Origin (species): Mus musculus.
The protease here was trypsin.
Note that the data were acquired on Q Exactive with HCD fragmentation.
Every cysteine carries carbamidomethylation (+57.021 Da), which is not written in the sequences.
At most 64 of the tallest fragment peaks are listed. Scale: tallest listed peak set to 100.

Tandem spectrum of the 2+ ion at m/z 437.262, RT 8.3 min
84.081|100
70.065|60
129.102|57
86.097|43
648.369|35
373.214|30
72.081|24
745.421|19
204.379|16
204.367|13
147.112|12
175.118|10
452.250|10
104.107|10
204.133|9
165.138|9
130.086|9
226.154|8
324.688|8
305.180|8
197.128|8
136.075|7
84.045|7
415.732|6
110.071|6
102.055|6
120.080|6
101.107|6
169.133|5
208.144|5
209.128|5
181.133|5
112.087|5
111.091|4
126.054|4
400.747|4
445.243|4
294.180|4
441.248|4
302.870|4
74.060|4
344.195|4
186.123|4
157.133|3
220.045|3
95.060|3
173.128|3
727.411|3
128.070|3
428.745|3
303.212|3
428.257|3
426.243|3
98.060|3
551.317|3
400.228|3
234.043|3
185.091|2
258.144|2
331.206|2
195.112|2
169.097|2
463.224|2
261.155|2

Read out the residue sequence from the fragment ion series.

Neutral mass 872.509 Da (precursor m/z 437.262, 2+).

The y-ion series, read from the C-terminus, with a start of 19.018 (water plus a proton):
y1 147.112: +128.094 = K
y2 204.133: +57.021 = G
y3 305.180: +101.047 = T
y4 452.250: +147.070 = F
y5 551.317: +99.067 = V
y6 648.369: +97.052 = P
y7 745.421: +97.052 = P
What is left from the last y ion to MH+: 128.10 = K

b series, reading in from the N-terminus, initial value a proton (1.007):
b2 226.154: +225.147 = tentatively K + P, order unknown
b(n) 727.411: +501.257 = an open gap
End of the b ladder to MH+ - H2O: 128.10 = K

The assignment is KPPVFTGK, and calculation gives its mass as 872.512 Da.

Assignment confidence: 99%
Peak annotations:
70.07 P immonium
72.08 V immonium
74.06 T immonium
84.08 K-NH3 immonium
101.11 a1
120.08 F immonium
129.10 y1-H2O
130.09 y1-NH3
147.11 y1
169.13 int(PV-CO)
186.12 y2-H2O
195.11 int(PP)
197.13 int(PV)
204.13 y2
208.14 b2-H2O
209.13 b2-NH3
226.15 b2
294.18 int(PPV)
305.18 y3
324.69 y6 2+
344.20 int(PVF)
373.21 y7 2+
428.26 prec-H2O 2+
428.75 prec-NH3 2+
441.25 int(PPVF)
445.24 int(PVFT)
452.25 y4
551.32 y5
648.37 y6
727.41 b7
745.42 y7